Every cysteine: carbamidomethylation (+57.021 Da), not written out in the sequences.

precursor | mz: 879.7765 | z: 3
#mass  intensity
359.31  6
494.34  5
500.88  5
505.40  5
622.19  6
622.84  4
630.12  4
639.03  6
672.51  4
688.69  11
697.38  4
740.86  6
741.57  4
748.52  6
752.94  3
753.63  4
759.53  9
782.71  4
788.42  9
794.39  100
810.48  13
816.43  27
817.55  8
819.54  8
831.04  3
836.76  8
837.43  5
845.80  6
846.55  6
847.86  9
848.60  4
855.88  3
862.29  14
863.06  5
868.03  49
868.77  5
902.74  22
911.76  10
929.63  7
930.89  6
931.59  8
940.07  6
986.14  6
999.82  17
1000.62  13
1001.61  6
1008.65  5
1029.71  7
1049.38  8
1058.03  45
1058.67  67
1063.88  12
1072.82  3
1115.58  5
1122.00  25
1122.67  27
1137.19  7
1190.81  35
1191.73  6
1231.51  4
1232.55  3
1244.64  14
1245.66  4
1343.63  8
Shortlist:
- EKHKGSFETIHVEDALGHQFATR (high, 99%)
Mods: none
Calculated mass: 2636.3095 Da
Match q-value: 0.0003
Neutral mass: 2636.308 Da
Explained peaks: {"y4": 494.34, "y9^2+": 500.88, "b4-H2O": 505.40, "y11^2+": 622.84, "y12^2+": 672.51, "b12-H2O^2+": 688.69, "b12^2+": 697.38, "y13^2+": 740.86, "y6": 759.53, "y21^3+": 794.39, "b14-H2O^2+": 810.48, "y7": 816.43, "y7 iso1": 817.55, "b14^2+": 819.54, "y15^2+": 847.86, "b16-H2O^2+": 902.74, "b16^2+": 911.76, "y8": 929.63, "b17^2+": 940.07, "y17^2+": 986.14, "b18-H2O^2+": 999.82, "b18^2+": 1008.65, "y18^2+": 1029.71, "y19-H2O^2+ or y19-NH3^2+": 1049.38, "y19^2+": 1058.03, "b19^2+": 1072.82, "y10": 1115.58, "y20^2+": 1122.00, "y21^2+": 1190.81, "y11": 1244.64, "y11 iso1": 1245.66, "y12": 1343.63}

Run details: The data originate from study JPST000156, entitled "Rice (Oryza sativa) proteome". The sample material stems from Oryza sativa. Recorded for this sample: material: undifferentiated cultured cells; extract: tryptic digest. Enzyme: trypsin. The instrument used was LTQ Orbitrap. The fragment scans are low resolution (about ±0.5 m/z).